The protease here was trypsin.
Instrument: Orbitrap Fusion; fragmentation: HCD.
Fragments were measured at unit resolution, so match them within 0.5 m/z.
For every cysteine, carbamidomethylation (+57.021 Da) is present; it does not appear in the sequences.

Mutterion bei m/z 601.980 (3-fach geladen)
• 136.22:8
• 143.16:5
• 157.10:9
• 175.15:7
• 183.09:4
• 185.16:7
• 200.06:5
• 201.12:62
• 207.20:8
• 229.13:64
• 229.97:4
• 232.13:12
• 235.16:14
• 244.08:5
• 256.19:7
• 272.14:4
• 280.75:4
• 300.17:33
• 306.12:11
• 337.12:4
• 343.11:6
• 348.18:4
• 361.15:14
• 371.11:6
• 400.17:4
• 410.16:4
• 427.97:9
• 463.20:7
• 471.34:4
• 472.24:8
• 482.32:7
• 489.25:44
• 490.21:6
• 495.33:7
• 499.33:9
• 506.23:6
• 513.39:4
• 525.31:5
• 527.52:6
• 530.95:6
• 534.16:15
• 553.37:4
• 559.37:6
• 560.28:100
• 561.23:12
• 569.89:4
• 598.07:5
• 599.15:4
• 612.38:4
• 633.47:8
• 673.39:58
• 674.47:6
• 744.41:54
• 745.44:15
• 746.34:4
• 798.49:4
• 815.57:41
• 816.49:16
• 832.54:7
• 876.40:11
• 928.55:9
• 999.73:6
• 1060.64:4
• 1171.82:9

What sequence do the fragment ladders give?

Precursor m/z 601.980 at 3+ works out to 1802.918 Da neutral mass.

For the y series, read from the C-terminus and start from water plus a proton (19.018):
y1 175.15: +156.13 = R
y2 232.13: +56.98 = G
y3 361.15: +129.02 = E
y4 489.25: +128.10 = K/Q
y5 560.28: +71.03 = A
y6 673.39: +113.11 = L/I
y7 744.41: +71.02 = A
y9 928.55: +184.14 = a gap that could be A + L/I, or P + S
Gap from the last y ion to MH+: 875.38 = residues left unassigned

b ladder from the N-terminus, baseline proton = 1.007:
b2 229.13: +228.12 = a gap that could be D + L/I, or E + V, or M + P, or N + N
b3 300.17: +71.04 = A
b4 463.20: +163.03 = Y
b5 534.16: +70.96 = A
b6 633.47: +99.31 = V
b ion 876.40: +242.93 = a gap that could be D + K/Q, or E + N, or G + W, or R + S
b ion 1060.64: +184.24 = a gap that could be A + L/I, or P + S

The steps fix (228.12 Da)AYAV(242.93 Da)(184.24 Da)ALA(K/Q)EGR, where a mass stands for residues that they leave open. I and L are not distinguished.

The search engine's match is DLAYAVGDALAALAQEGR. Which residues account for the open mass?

DL weighs 228.111, for the gap of 228.12.
GDA weighs 243.086, for the gap of 242.93.
LA weighs 184.121, for the gap of 184.24.
The whole peptide comes to 1802.916 Da, against 1802.918 measured.

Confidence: near certain, 99%
Identified fragments:
Y immonium 136.22
y1-H2O 157.10
y1 175.15
a2 201.12
b2 229.13
y2 232.13
a3 272.14
y5 2+ 280.75
b3 300.17
y3-H2O 343.11
y3 361.15
b4 463.20
y4-H2O 471.34
y4-NH3 472.24
y4 489.25
y4 13C 490.21
b10 2+ 495.33
a5 506.23
b11 2+ 530.95
b5 534.16
y5 560.28
y5 13C 561.23
b6 633.47
y6 673.39
y6 13C 674.47
y7 744.41
y7 13C 745.44
y8-NH3 798.49
b17 2+ or y8 815.57
b9 876.40
y9 928.55
b11 1060.64